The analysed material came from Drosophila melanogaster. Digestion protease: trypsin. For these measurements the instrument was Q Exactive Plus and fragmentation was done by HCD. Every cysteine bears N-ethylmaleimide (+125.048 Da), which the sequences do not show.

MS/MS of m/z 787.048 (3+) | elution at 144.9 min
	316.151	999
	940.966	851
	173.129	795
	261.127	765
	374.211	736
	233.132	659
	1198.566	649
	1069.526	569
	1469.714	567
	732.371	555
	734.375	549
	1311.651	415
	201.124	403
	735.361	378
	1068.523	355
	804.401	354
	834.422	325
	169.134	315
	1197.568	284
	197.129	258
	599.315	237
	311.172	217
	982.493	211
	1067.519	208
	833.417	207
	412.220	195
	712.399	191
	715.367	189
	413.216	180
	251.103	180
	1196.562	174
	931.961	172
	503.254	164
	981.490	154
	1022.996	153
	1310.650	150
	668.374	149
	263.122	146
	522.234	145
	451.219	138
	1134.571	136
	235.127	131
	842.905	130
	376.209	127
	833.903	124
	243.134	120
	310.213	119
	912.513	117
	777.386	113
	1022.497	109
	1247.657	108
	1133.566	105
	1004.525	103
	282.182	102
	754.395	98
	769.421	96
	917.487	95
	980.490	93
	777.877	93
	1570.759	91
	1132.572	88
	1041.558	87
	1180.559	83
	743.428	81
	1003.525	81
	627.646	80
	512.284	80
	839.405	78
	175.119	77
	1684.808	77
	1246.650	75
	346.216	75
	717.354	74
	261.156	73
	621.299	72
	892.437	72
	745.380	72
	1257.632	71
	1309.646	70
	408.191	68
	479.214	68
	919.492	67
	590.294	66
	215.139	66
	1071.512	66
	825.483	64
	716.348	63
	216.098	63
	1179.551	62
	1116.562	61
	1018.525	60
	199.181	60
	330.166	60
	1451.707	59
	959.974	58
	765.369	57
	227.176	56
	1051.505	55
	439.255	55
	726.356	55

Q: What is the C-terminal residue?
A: Lysine (K)

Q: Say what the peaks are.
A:
y3 +HEK: 413.216
y4 +V: 512.284
y5 +S: 599.315
y6 +L: 712.399
y7 +L: 825.483
y8 +S: 912.513
y9 +E: 1041.558
y11 +TD: 1257.632
y13 +PD: 1469.714
y13(2+): 735.361
y14 +T: 1570.759
y15 +N: 1684.808
y15(2+): 842.905
y16(2+) +V: 892.437
y17(2+) +P: 940.966
y18(2+) +Y: 1022.497
b2 +SL: 201.124
b3 +D: 316.151
b4 +Y: 479.214
y13-H2O: 1451.707
y13-H2O(2+): 726.356
y15-H2O(2+): 833.903
y17-H2O(2+): 931.961
a2: 173.129
a4: 451.219
int PVN: 311.172
int ESL: 330.166
int PVNT: 412.220
y18(2+) iso1: 1022.996

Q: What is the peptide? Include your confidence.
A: SLDYPVNTPDTDESLLSVHEK
Probability correct: 0.99

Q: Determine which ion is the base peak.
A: The peak at m/z 316.151 is the ion b3, which here means the first 3 residues (SLD), charge 1+.

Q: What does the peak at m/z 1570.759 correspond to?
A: The peak at m/z 1570.759 is assigned to y14, which represents the last 14 residues (TPDTDESLLSVHEK), charge 1+.

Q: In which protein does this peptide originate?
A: Uncharacterized protein, isoform T (CG3950, M9PDW8), residues 1938 to 1958 (not unique: other genes encoding it, 2).

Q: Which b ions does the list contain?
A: b2, b3 and b4.